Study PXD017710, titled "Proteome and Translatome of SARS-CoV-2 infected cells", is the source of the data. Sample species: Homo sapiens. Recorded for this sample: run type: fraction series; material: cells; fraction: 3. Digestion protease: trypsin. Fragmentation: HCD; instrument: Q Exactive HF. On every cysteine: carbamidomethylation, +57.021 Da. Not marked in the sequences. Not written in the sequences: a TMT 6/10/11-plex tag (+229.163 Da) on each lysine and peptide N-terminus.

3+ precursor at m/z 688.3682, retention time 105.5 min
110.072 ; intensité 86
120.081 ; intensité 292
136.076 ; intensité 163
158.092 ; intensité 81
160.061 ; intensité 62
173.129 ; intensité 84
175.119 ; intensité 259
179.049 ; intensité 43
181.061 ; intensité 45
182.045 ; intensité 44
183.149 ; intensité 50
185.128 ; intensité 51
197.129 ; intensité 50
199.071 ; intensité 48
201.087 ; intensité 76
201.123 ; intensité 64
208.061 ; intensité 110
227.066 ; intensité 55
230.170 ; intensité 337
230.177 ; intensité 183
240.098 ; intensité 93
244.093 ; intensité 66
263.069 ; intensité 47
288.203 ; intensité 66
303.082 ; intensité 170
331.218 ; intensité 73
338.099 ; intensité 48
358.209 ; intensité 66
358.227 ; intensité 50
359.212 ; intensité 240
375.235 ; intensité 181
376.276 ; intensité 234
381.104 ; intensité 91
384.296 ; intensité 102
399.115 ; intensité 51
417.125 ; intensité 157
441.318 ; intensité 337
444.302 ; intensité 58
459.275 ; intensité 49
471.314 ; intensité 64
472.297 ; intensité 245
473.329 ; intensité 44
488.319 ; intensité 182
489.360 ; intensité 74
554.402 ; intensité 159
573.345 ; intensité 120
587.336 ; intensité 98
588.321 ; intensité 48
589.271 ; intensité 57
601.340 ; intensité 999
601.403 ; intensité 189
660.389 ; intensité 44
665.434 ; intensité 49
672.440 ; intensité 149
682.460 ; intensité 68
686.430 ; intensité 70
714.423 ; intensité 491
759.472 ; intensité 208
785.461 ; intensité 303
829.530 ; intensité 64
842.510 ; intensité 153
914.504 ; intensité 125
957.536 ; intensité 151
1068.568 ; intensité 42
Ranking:
1) EIEIAEQDM(ox)SALISLR - confident
Elemental formula: C85[13C]4H152N21[15N]O31S; Precursor error: +0.4 ppm; Share of listed intensity explained: 60%; Cleavages seen: 13 of 15; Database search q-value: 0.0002; Protein match: S-adenosylhomocysteine hydrolase-like protein 1 (AHCYL1, O43865); Protein positions: 119-134; Taxon: Homo sapiens; Precursor neutral mass: 2062.083 Da
Matched peaks: 158.09 y1-NH3; 173.13 internal-IS-CO; 175.12 y1; 185.13 internal-IA; 201.09 internal-AE; 201.12 internal-IS; 230.17 cleaved tag; 244.09 internal-QD; 263.07 internal-DM(ox); 288.20 y2; 331.22 a1; 358.21 y3-NH3; 359.21 b1; 375.24 y3; 444.30 a2; 472.30 b2; 488.32 y4; 573.35 a3; 601.34 b3; 601.40 y5; 672.44 y6; 686.43 a4; 714.42 b4; 759.47 y7; 785.46 b5; 842.51 y8-CH4SO; 914.50 b6; 957.54 y9-CH4SO